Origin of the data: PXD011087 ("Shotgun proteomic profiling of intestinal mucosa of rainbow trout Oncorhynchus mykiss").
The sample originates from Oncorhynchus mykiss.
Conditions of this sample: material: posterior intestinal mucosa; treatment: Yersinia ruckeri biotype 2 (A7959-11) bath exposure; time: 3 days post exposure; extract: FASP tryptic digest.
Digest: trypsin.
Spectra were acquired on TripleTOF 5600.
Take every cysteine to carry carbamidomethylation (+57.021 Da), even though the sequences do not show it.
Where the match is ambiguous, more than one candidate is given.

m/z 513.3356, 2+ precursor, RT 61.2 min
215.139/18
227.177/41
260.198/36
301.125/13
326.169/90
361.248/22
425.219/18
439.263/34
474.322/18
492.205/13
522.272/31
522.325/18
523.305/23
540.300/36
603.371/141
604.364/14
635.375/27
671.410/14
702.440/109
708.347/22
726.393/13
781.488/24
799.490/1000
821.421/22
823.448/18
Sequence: LIPVELTIK
Match confidence: 0.99
Modified residues: none; Chemical formula: C49H88N10O13; Theoretical neutral mass: 1024.6532 Da; Mass error: +3.3 ppm; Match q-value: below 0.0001; Taxon: Oncorhynchus mykiss; Observed mass: 1024.657 Da
Fragment annotation:
  215.139 internal-LT
  227.177 b2
  260.198 y2
  326.169 internal-PVE
  361.248 y3
  474.322 y4
  540.300 internal-PVELT
  603.371 y5
  702.440 y6
  781.488 y7-H2O
  799.490 y7